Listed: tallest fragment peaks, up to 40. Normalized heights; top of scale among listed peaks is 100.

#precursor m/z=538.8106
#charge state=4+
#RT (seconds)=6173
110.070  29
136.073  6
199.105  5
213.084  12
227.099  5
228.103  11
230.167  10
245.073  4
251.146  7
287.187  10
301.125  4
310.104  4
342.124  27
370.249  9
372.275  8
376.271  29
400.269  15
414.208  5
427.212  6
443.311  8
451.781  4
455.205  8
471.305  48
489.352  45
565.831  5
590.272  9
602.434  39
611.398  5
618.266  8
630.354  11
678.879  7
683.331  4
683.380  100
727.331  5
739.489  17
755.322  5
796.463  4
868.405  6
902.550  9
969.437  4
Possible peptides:
- (+229.16)-GLAPDLPEDLYHLIK(+229.16), probability 0.99
Molecular formula: C95[13C]8H164N20[15N]2O27 | Theoretical neutral mass: 2151.2345 Da | Matched intensity: 90% | Bonds covered: 12 of 14 | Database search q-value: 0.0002 | Protein's organism: Mus musculus | Order taken from the database: P4-D5, D9-L10
Matched peaks: y1 +K(+229.16) (376.27), y2 +I (489.35), y3 +L (602.43), y4 +H (739.49), y4(2+) (370.25), y5 +Y (902.55), y5(2+) (451.78), y7(2+) +DL (565.83), y8(2+) +E (630.35), y9(2+) +P (678.88), b1 +(+229.16)-G (287.19), b2 +L (400.27), b3 +A (471.31), b5 +PD (683.38), b6 +L (796.46), a2 (372.28), a3 (443.31), internal PE-CO (199.11), internal PD (213.08), internal PE (227.10), internal ED (245.07), internal HL (251.15), internal YH (301.13), internal PED (342.12), internal LYH (414.21), internal DLPE (455.21), internal PEDLY (618.27), internal PEDLYH (755.32), H immonium (110.07), Y immonium (136.07), whole tag (230.17)

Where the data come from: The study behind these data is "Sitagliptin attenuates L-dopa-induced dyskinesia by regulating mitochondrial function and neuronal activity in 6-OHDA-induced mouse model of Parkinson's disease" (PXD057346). In terms of species, the sample is from Mus musculus. The sample: run type: fraction series; material: striatum; mixed conditions: vehicle + L-dopa and sitagliptin + L-dopa; fraction: fraction 07. The protease here was trypsin. The instrument in this experiment was Orbitrap Exploris 240; ions were fragmented by HCD.